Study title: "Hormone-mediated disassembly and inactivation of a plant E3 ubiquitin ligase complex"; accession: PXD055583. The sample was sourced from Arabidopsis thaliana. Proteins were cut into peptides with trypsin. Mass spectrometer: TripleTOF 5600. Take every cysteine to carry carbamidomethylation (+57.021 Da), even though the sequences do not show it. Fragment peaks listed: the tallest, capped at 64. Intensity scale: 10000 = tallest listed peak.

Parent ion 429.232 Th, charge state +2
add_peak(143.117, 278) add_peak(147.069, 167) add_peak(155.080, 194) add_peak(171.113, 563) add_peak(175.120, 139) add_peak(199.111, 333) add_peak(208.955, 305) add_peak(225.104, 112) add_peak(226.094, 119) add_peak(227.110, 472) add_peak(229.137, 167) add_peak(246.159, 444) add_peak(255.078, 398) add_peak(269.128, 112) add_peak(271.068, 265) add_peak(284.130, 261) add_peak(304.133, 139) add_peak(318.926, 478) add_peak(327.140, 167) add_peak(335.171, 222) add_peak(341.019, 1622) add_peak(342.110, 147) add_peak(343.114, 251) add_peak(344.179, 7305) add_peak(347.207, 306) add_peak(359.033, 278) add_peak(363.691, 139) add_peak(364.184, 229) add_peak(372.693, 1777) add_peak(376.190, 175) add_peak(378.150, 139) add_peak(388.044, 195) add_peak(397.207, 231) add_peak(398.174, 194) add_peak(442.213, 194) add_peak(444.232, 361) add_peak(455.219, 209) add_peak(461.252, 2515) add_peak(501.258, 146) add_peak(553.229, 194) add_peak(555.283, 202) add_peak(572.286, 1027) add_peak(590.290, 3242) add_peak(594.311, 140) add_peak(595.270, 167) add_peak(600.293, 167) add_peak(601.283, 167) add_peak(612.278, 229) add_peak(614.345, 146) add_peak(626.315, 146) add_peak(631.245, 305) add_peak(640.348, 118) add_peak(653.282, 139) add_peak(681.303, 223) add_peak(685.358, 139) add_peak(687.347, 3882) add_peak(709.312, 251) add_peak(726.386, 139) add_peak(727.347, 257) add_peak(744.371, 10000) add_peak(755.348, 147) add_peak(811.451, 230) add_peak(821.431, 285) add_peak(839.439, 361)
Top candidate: IGPENTAR
Match confidence: very high
PTMs: none; Chemical formula: C35H60N12O13; Monoisotopic mass: 856.4403 Da; Share of listed intensity explained: 74%; Bond coverage: 7 of 7; Order not fixed by the main ion series: none
Peak identities: 175.120 is y1 | 246.159 is y2 | 347.207 is y3 | 461.252 is y4 | 590.290 is y5 | 687.347 is y6 | 344.179 is y6++ | 744.371 is y7 | 372.693 is y7++ | 171.113 is b2 | 397.207 is b4 | 444.232 is y4-NH3 | 572.286 is y5-H2O | 335.171 is y6-H2O++ | 727.347 is y7-NH3 | 595.270 is b6-NH3 | 143.117 is a2